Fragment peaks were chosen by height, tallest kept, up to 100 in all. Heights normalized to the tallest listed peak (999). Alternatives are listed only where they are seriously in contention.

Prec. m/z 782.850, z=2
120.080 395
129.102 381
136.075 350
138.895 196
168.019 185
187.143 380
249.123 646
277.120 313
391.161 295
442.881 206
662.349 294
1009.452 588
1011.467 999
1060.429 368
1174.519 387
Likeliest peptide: FENYSDFGSTVNGK
Certainty: good
Modified residues: none; Elemental formula: C69H97N17O25; Calculated mass: 1563.6842 Da; Matched intensity: 68%; Bonds covered: 4 of 13; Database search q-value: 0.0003; Organism: Flavobacterium johnsoniae; Precursor neutral mass: 1563.685 Da; Order not shown by the fragments: F1-E2, S5-F7, G8-K14
Identified fragments:
| m/z | ion |
|---|---|
| 1011.47 | y10 |
| 249.12 | a2 |
| 120.08 | imm F |
| 1174.52 | y11 |
| 129.10 | y1-H2O |
| 136.08 | imm Y |
| 277.12 | b2 |
| 391.16 | b3 |
| 662.35 | y7 |

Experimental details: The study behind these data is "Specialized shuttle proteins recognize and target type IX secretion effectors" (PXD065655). Organism(s): Flavobacterium johnsoniae. The peptides result from digestion with trypsin. Instrument: Q Exactive Plus. These are deconvoluted peaks, so an ion of higher charge, the precursor included, can appear at its 1+ m/z.